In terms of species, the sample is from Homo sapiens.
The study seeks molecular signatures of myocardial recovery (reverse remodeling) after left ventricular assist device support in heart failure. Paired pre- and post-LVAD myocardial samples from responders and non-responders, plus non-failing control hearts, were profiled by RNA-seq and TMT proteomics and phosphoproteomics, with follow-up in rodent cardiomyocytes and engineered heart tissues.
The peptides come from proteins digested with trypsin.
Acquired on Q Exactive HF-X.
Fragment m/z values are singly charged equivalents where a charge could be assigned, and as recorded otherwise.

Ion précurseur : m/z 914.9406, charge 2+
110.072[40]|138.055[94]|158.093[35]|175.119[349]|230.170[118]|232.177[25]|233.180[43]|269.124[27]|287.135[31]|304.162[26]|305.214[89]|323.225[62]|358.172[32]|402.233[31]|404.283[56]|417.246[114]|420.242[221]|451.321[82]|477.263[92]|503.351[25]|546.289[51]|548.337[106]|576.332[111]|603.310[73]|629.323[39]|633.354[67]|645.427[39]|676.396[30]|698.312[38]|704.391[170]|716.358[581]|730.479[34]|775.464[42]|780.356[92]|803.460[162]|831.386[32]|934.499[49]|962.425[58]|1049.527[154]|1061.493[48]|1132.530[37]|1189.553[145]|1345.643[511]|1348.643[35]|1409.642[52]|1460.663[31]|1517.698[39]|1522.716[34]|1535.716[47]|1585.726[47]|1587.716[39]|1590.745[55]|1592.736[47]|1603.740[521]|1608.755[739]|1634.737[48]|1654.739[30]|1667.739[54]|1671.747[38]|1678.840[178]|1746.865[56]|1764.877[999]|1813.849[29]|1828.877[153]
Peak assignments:
ion	m/z
y1 +R	175.12
y2 +E	304.16
y3 +L	417.25
y4 +E	546.29
y6 +SM(ox)	780.36
y13	1409.64
b1 +(tmtpro)-D	420.24
b2 +G	477.26
b3 +V	576.33
b4 +G	633.35
b5 +A	704.39
b6 +V	803.46
b7 +M	934.50
b8 +D	1049.53
y1-NH3	158.09
y2-NH3	287.14
y5-CH4SO	629.32
y6-CH4SO	716.36
y7-CH4SO	831.39
y8-CH4SO	962.43
y9-CH4SO	1061.49
y10-CH4SO	1132.53
y11-CH4SO	1189.55
y13-CH4SO	1345.64
b11-CH4SO	1348.64
a3	548.34
a5	676.40
a6	775.46
precursor	1828.88
cleaved tag	305.21
Assignment: (tmtpro)-DGVGAVMDSM(ox)ELER (prob. 99%)
Modified residues: a TMTpro tag on the N-terminus and oxidation on M10
Precursor error: -0.1 ppm
Intensity explained: 49%
Bond coverage: 12 of 13
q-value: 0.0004
Protein: Elongation factor G, mitochondrial (GFM1, Q96RP9)
Residues: 83-96
Organism: Homo sapiens
Measured neutral mass: 1827.867 Da